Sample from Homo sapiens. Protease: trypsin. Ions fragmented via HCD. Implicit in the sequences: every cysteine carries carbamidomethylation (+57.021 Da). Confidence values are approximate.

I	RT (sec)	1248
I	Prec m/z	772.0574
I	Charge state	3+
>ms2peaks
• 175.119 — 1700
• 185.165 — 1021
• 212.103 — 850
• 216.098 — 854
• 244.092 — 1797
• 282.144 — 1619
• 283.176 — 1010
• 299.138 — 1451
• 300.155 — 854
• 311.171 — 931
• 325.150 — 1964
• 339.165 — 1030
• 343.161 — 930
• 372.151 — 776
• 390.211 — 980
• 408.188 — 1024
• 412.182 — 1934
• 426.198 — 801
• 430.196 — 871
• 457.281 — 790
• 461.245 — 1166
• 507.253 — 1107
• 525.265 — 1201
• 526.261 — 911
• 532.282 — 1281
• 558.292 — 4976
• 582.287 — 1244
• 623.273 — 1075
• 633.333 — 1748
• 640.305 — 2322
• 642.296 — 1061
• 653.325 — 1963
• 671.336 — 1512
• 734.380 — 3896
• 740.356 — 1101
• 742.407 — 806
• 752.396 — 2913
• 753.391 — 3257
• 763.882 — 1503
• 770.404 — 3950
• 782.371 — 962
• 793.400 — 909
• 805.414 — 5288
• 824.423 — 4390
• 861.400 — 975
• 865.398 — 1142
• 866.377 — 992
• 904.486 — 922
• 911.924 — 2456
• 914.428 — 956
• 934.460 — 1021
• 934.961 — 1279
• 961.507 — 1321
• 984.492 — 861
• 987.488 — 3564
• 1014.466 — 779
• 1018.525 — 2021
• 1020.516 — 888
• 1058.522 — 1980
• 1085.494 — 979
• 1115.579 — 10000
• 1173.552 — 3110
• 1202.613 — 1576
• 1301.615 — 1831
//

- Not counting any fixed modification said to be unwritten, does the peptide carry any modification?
  Yes, modified as follows: acetylation on the N-terminus.

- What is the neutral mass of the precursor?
  2313.150 Da, found by subtracting 1.00728 from the m/z and multiplying the difference by 3.

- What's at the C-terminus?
  R = arginine.

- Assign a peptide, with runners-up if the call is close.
  1) (+42.01)-EKGSVGAVPSGTSPGGVATTAAAGSR [0.99]

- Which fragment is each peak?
  y1	175.119
internal PGG	212.103
internal AGS	216.098
b2-18	282.144
b2	300.155
internal PGGV	311.171
b3-18	339.165
internal PSGT	343.161
y4	390.211
b4-18	426.198
internal PSGTS	430.196
y5	461.245
b5-18	525.265
y6	532.282
y13(2+)	558.292
b6-18	582.287
y7	633.333
b14-17(2+)	640.305
b7-18	653.325
b7	671.336
y8	734.380
a8	742.407
b8-18	752.396
y18-18(2+)	763.882
b8	770.404
y9	805.414
y10	904.486
y11	961.507
y12	1018.525
y13	1115.579
y14	1202.613

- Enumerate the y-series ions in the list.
  y1, y4, y5, y6, y7, y8, y9, y10, y11, y12, y13 and y14.

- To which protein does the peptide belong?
  NF-X1-type zinc finger protein NFXL1 (NFXL1, Q6ZNB6), residues 38 to 63.

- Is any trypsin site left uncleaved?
  The enzyme failed to cut after K2, giving a count of 1.